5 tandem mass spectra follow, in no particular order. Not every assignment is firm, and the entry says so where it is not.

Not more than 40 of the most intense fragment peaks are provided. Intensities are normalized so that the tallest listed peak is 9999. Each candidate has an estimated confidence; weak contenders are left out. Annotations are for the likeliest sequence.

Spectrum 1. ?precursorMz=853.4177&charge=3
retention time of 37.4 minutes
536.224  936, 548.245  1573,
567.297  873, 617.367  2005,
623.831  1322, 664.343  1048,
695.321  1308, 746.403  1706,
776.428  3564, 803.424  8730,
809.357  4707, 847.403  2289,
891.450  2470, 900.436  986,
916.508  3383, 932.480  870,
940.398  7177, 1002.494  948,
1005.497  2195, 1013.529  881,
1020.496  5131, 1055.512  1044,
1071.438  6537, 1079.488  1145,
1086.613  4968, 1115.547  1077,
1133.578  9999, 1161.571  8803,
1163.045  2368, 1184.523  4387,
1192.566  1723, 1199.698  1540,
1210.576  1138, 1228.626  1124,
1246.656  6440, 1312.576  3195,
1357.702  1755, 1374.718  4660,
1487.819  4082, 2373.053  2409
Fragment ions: 536.224 -> b9++; 548.245 -> b5; 567.297 -> y10++; 623.831 -> y11++; 695.321 -> b6; 776.428 -> y7; 809.357 -> b7; 847.403 -> prec-H2O+++; 891.450 -> y8; 932.480 -> y16++; 940.398 -> b8; 1002.494 -> y9-H2O; 1020.496 -> y9; 1071.438 -> b9; 1133.578 -> y10; 1161.571 -> y20++; 1163.045 -> b20++; 1184.523 -> b10; 1246.656 -> y11; 1312.576 -> b11; 1357.702 -> y12-NH3; 1374.718 -> y12; 1487.819 -> y13
Peptide matches:
#1 (+27.99)-AHPDVFNMMLQILEDGRLTDSK, probability 75%

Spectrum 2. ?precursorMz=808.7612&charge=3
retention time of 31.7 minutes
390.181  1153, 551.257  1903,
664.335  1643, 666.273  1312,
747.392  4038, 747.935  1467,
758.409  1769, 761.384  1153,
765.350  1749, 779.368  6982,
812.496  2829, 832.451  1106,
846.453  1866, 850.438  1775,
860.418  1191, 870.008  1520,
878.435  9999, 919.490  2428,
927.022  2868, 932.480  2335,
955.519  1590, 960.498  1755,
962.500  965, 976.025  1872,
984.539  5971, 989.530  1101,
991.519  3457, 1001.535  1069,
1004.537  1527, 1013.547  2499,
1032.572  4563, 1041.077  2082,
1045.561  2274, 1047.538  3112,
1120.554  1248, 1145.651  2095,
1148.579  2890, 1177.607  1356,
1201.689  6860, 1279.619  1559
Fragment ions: 747.392 -> y7; 846.453 -> y8; 919.490 -> b8; 960.498 -> y9; 1032.572 -> b9; 1047.538 -> y10; 1145.651 -> b10; 1148.579 -> y11; 1279.619 -> y12
Peptide matches:
#1 TVDFKNTLLIMTSNVGSS(+27.99)VIEK, probability 20%
#2 TVDFKNTLLIMTSNVGS(+27.99)SVIEK, probability 20%
The doubt is over which residue is modified.

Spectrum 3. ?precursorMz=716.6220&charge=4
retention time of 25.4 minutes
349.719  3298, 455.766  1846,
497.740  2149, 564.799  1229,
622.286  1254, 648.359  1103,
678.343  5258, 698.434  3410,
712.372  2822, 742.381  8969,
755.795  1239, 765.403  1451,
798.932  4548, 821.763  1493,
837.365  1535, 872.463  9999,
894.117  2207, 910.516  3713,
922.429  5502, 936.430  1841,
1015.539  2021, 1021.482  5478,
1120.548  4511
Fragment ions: 349.719 -> y6++; 455.766 -> y8++; 678.343 -> y12++; 698.434 -> y6; 712.372 -> prec-NH3++++; 742.381 -> y13++; 798.932 -> y14++; 821.763 -> y21+++; 872.463 -> y15++; 910.516 -> y8; 922.429 -> b8; 1021.482 -> b9; 1120.548 -> b10
Peptide matches:
#1 ALSEKYDDVVFLKLDCNPDNRPLAK, probability 90%
Molecular formula: C127H203N33O40S

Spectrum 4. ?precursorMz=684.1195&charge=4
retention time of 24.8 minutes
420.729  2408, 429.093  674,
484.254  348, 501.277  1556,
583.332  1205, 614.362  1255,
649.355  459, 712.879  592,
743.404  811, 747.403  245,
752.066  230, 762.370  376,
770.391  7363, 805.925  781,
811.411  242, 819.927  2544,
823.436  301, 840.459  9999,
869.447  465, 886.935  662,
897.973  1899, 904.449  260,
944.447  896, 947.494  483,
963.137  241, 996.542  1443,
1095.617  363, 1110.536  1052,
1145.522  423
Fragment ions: 420.729 -> y7++; 484.254 -> y4-NH3; 501.277 -> y4; 583.332 -> b11++; 614.362 -> y5; 712.879 -> b13++; 743.404 -> y6; 770.391 -> b14++; 811.411 -> b15-NH3++; 819.927 -> b15++; 823.436 -> y7-NH3; 840.459 -> y7; 869.447 -> b16++; 897.973 -> b17++; 947.494 -> b18++; 996.542 -> y9; 1095.617 -> y10
Peptide matches:
#1 GIMKPRPVSQAMQDVVGVPEIPRTQ, probability 90%
Molecular formula: C118H201N35O35S2

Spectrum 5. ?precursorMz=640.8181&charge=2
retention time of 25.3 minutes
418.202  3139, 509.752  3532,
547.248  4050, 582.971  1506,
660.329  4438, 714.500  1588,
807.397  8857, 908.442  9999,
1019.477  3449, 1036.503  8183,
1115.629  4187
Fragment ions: 418.202 -> y4; 509.752 -> y9-H2O++; 547.248 -> y5; 660.329 -> y6; 807.397 -> y7; 908.442 -> y8; 1019.477 -> y9-NH3; 1036.503 -> y9
Peptide matches:
#1 MLQTFLEAN(+0.98)GR, probability 95%
Molecular formula: C55H89N15O18S
Source protein: Magnesium-chelatase subunit ChlH, chloroplastic (CHLH, Q9FNB0)

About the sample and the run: The sample was obtained from Arabidopsis thaliana. Protease for the digest: trypsin. Tandem mass spectra were obtained on Q Exactive.